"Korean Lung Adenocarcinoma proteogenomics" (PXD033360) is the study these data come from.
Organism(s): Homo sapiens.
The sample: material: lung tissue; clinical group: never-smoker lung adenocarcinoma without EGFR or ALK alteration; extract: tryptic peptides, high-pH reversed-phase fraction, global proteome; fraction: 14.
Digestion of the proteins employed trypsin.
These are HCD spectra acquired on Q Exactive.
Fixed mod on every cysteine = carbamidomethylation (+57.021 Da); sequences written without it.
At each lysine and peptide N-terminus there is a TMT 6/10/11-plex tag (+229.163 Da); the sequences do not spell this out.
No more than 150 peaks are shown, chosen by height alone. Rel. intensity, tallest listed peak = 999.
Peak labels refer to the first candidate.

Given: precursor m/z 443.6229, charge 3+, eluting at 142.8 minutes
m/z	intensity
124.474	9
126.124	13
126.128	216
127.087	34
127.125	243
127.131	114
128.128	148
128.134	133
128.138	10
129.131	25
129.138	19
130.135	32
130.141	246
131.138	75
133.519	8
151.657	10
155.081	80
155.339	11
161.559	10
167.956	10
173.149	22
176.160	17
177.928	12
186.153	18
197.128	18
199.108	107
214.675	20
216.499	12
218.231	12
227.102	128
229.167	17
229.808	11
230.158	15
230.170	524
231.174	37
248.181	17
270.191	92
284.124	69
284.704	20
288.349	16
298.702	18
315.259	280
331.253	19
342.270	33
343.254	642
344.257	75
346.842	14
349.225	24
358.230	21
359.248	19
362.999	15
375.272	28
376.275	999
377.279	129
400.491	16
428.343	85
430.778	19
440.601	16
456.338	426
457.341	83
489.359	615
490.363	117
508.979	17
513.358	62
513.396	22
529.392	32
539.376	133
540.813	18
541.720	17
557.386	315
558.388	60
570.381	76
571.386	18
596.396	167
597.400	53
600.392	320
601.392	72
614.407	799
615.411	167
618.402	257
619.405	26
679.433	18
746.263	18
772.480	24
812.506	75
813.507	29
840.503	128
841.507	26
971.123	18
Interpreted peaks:
376.275: y1
489.359: y2
618.402: y3
358.230: y4^2+
772.480: y5
343.254: b1
456.338: b2
557.386: b3
614.407: b4
840.503: b6
359.248: y1-17
600.392: y3-18
349.225: y4-18^2+
539.376: b3-18
596.396: b4-18
315.259: a1
428.343: a2
529.392: a3
812.506: a6
127.087: int(GP-28)
155.081: int(GP)
199.108: int(PE-28)
227.102: int(PE)
284.124: int(GPE)
230.170: tag ion
126.124: reporter ion
126.128: reporter ion
127.125: reporter ion
127.131: reporter ion
128.128: reporter ion
128.134: reporter ion
128.138: reporter ion
129.131: reporter ion
129.138: reporter ion
130.135: reporter ion
130.141: reporter ion
131.138: reporter ion
231.174: tag ion isotope
344.257: b1 isotope
377.279: y1 isotope
457.341: b2 isotope
490.363: y2 isotope
558.388: b3 isotope
597.400: b4-18 isotope
601.392: y3-18 isotope
615.411: b4 isotope
619.405: y3 isotope
813.507: a6 isotope
841.507: b6 isotope
Shortlist:
- IITGPEIK [0.99]
Mods: only the fixed ones | Formula: C56[13C]8H111N11[15N]2O16 | Theoretical neutral mass: 1327.8481 Da | Error: -0.9 ppm | Protein match: Periostin (POSTN, Q15063) | Position in protein: 754-761 | Species: Homo sapiens